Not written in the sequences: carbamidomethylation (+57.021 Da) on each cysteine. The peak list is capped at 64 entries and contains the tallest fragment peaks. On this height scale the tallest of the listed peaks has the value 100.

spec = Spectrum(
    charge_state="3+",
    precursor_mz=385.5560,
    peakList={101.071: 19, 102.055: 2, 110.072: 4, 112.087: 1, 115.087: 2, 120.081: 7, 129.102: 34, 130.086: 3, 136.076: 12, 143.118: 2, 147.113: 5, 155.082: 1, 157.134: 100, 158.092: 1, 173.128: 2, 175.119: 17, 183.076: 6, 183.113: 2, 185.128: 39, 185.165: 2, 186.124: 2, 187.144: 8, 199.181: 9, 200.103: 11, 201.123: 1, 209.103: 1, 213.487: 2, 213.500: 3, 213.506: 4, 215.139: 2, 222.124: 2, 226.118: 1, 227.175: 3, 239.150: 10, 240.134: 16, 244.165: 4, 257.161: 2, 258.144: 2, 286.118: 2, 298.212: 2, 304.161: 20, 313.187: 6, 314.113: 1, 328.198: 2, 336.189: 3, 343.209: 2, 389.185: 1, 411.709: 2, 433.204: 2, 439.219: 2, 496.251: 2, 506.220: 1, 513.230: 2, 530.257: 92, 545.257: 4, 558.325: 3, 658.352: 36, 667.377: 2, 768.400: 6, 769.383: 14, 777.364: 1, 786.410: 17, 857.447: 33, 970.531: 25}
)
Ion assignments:
- immonium Q, 101.071
- immonium E, 102.055
- immonium R-NH3, 112.087
- a2+, 157.134
- y1-NH3+, 158.092
- y1+, 175.119
- b2+, 185.128
- LL-CO internal, 199.181
- AQ internal, 200.103
- LL internal, 227.175
- QK internal, 257.161
- b3+, 298.212
- y2+, 304.161
- LAQ internal, 313.187
- AQK internal, 328.198
- y3+, 433.204
- y4-NH3+, 513.230
- y4+, 530.257
- y5+, 658.352
- y6-H2O+, 768.400
- y6-NH3+, 769.383
- y6+, 786.410
- y7+, 857.447
- y8+, 970.531
Best candidate: ALLAQKPEER
Estimated confidence: 99%
PTMs: none; Monoisotopic mass: 1153.6455 Da; Mass error: +0.6 ppm; Explained intensity: 74%; Residues whose order the peaks leave open: A1-L2

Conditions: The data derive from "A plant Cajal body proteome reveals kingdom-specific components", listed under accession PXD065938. The origin of the sample is Nicotiana benthamiana. Digestion enzyme: trypsin. Processing: isotope clusters collapsed and converted to charge 1; other peaks left as measured.